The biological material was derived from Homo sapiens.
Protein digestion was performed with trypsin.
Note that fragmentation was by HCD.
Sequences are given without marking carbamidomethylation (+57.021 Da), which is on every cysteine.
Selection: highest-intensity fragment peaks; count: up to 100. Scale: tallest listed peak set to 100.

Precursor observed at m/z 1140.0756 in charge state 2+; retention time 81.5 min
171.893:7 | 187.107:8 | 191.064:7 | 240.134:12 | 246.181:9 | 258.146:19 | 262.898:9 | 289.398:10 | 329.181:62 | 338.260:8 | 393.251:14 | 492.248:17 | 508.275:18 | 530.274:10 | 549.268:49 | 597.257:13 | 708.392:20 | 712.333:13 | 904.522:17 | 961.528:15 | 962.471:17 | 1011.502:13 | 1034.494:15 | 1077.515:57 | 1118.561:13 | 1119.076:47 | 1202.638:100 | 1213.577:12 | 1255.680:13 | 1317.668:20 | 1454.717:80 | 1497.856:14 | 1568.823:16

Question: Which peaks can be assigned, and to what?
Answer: 246.18 (y2 +VK), 393.25 (y3 +F), 508.28 (y4 +D), 708.39 (y6 +SL), 904.52 (y8 +PV), 961.53 (y9 +G), 1202.64 (y12 +PSG), 1317.67 (y13 +D), 1454.72 (y14 +H), 1011.50 (y19^2+), 258.15 (b2 +[Carbamyl]-TI), 329.18 (b3 +A), 492.25 (b4 +Y), 549.27 (b5 +G), 712.33 (b6 +Y), 962.47 (b8 +IH), 1077.52 (b9 +D), 240.13 (b2-H2O), 187.11 (int. VS)

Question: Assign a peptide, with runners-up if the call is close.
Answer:
  [Carbamyl]-TIAYGYIHDPSGGPVSLDFVK - secure

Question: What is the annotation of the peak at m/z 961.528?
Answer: The ion observed at m/z 961.528 is y9. It represents the last 9 residues (GPVSLDFVK), charge 1+.

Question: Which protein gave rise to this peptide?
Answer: Sarcosine dehydrogenase, mitochondrial (SARDH, Q9UL12), residues 864 to 884.

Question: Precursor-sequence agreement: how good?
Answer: Theory gives m/z 1140.0708; the error is then +4.2 ppm.